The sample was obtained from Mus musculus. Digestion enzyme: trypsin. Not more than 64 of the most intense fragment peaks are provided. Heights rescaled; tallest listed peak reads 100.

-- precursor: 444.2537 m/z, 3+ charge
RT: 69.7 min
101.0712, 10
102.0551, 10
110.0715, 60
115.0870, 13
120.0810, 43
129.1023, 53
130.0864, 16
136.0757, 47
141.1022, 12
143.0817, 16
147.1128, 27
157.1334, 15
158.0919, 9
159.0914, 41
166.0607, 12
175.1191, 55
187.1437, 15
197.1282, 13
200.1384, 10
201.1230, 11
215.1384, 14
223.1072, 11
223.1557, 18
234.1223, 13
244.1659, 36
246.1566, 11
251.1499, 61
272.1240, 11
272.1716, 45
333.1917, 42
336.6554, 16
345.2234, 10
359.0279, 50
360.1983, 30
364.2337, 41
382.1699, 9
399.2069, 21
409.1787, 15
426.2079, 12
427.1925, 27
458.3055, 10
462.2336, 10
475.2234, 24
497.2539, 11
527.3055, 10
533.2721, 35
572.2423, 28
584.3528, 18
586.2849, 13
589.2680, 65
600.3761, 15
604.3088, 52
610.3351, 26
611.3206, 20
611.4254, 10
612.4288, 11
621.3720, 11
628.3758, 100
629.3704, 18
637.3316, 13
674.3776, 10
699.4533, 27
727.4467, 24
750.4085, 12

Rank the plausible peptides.
IRVTTGVAAEWK 99%

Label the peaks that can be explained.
{"102.0551": "imm. E", "129.1023": "y1-H2O", "130.0864": "y1-NH3", "147.1128": "y1", "159.0914": "imm. W", "223.1072": "y3-NH3²⁺", "272.1240": "internal AAE", "333.1917": "y2", "462.2336": "y3", "533.2721": "y4", "604.3088": "y5", "628.3758": "b6", "699.4533": "a7", "727.4467": "b7"}
Looks chimeric with: IHLYTLNDNAR (3+, m/z 443.90): y1 175.1191, y2 246.1566, b2 251.1499, y3 360.1983, b3 364.2337, y4 475.2234, y5 589.2680